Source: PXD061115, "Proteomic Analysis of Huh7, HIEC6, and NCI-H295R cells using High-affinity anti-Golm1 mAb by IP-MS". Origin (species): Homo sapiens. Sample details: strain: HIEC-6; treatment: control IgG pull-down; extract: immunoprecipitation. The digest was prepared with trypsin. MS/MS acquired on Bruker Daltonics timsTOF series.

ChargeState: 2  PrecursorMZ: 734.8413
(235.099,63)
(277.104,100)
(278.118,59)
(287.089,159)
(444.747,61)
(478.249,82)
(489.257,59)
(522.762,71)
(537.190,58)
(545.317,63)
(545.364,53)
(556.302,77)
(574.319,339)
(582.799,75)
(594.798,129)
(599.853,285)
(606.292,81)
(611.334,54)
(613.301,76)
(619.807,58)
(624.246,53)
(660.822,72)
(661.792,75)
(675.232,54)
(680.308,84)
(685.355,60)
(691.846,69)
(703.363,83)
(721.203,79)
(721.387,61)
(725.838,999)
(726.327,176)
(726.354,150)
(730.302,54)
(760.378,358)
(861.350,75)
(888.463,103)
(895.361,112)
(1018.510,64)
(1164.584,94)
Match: (+42.01)-MMFEKGEPTQTK (confidence 85%)
Modifications: acetylation on the N-terminus
Molecular formula: C63H101N15O21S2
Calculated mass: 1467.6738 Da
Mass error: -3.9 ppm
Backbone bonds with an ion: 6 of 11
Source protein: LIM domain and actin-binding protein 1 (LIMA1, Q9UHB6)
Protein positions: 199-210
Neutral mass: 1467.668 Da
Order not shown by the fragments: M1-M2, F3-E4, P8-T11
Annotated peaks: a2 at 277.104; b2-H2O at 287.089; y8^2 at 444.747; y5-H2O at 556.302; y5 at 574.319; y10^2 at 582.799; b11^2 at 661.792; y6-H2O at 685.355; y6 at 703.363; precursor-H2O^2 at 725.838; precursor-NH3^2 at 726.327; y7 at 760.378; y8 at 888.463; b7 at 895.361; y10 at 1164.584